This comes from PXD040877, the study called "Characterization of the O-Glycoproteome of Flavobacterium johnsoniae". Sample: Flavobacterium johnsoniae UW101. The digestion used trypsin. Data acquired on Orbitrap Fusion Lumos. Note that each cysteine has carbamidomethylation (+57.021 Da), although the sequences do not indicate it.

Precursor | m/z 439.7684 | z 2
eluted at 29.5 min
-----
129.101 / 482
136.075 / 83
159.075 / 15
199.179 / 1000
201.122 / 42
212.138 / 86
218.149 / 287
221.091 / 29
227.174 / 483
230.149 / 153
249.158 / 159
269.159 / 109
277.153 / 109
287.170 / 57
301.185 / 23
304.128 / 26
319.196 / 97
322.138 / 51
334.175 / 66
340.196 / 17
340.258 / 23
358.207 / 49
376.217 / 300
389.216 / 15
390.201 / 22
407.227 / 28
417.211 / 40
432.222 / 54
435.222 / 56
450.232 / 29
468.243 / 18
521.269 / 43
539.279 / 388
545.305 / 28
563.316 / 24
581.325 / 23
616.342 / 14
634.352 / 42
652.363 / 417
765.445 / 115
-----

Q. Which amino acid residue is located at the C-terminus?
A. Alanine, written A.

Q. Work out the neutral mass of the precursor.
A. That works out to 877.522 Da: (m/z − 1.00728) × 2.

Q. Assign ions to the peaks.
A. y(2) +KA = 218.149, y(3) +T = 319.196, y(4) +G = 376.217, y(5) +Y = 539.279, y(6) +L = 652.363, y(7) +L = 765.445, b(2) +LL = 227.174, b(3) +L = 340.258, y(2)-NH3 = 201.122, y(3)-H2O = 301.185, y(4)-H2O = 358.207, y(5)-H2O = 521.269, y(6)-H2O = 634.352, a(2) = 199.179, internal GT = 159.075, internal TK-H2O = 212.138, internal YG = 221.091, internal TK = 230.149, internal LY-CO = 249.158, internal GTK-H2O = 269.159, internal LY = 277.153, internal GTK = 287.170, internal YGT-H2O = 304.128, internal YGT = 322.138, internal LYG = 334.175, internal LYGT = 435.222, internal YGTK = 450.232, Y immonium = 136.075

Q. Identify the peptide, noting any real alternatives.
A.
1. LLLYGTKA	firm